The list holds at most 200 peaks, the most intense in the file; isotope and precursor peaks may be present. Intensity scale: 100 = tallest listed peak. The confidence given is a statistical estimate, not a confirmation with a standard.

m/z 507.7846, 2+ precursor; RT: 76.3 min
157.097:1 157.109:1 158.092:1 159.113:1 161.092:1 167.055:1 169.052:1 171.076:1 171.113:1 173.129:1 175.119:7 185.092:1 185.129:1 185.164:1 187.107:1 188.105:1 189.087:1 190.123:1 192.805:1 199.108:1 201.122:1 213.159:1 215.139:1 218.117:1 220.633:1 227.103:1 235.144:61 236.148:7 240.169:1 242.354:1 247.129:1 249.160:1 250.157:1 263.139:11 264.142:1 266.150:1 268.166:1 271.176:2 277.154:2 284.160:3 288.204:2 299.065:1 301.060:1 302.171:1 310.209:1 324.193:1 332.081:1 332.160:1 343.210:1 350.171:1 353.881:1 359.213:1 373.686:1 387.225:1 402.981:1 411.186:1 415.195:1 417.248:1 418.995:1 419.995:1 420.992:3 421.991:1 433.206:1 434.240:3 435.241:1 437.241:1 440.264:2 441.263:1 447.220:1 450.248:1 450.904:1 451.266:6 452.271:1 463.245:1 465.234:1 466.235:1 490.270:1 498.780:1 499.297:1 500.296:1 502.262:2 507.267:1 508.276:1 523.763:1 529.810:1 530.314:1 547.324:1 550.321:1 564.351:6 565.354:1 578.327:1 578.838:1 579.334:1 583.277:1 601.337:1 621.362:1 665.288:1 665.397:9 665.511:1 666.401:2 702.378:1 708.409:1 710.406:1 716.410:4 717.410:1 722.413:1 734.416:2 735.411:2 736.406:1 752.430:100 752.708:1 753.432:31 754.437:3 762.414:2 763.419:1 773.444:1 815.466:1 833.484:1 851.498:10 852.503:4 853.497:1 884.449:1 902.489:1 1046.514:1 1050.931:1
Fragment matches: [(175.119, "y1+ +R"), (288.204, "y2+ +L"), (451.266, "y3+ +Y"), (564.351, "y4+ +L"), (665.397, "y5+ +T"), (752.430, "y6+ +S"), (851.498, "y7+ +V"), (263.139, "b2+ +YV"), (350.171, "b3+ +S"), (157.109, "y1-H2O+"), (158.092, "y1-NH3+"), (271.176, "y2-NH3+"), (434.240, "y3-NH3+"), (547.324, "y4-NH3+"), (734.416, "y6-H2O+"), (833.484, "y7-H2O+"), (417.248, "y7-H2O++"), (332.160, "b3-H2O+"), (433.206, "b4-H2O+"), (235.144, "a2+"), (498.780, "p-H2O++"), (159.113, "int. VS-CO"), (161.092, "int. ST-CO"), (171.076, "int. ST-H2O"), (187.107, "int. VS"), (189.087, "int. ST"), (215.139, "int. TL"), (249.160, "int. LY-CO"), (277.154, "int. LY"), (284.160, "int. STL-H2O"), (302.171, "int. STL"), (465.234, "int. STLY"), (236.148, "a2+ M+1"), (264.142, "b2+ M+1"), (435.241, "y3-NH3+ M+1"), (452.271, "y3+ M+1"), (466.235, "int. STLY M+1"), (565.354, "y4+ M+1"), (666.401, "y5+ M+1"), (753.432, "y6+ M+1"), (754.437, "y6+ M+2"), (852.503, "y7+ M+1")]
Best match: YVSTLYLR (confidence 99%)
Molecular formula: C48H75N11O13 | Calculated monoisotopic mass: 1013.5546 Da | Intensity explained: 83% | Backbone bonds with an ion: 7 of 7 | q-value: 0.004 | Organism: Aquifex aeolicus | Observed mass: 1013.555 Da | Cleavage: one end was not made by the enzyme

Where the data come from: The analysed material came from Aquifex aeolicus. Sample conditions: strain: VF5; material: cells; medium: SME mineral medium with H2/CO2 and thiosulfate; time: late exponential phase; extract: soluble fraction. Proteins were subjected to digestion with trypsin. Instrument = Q Exactive; fragmentation = HCD.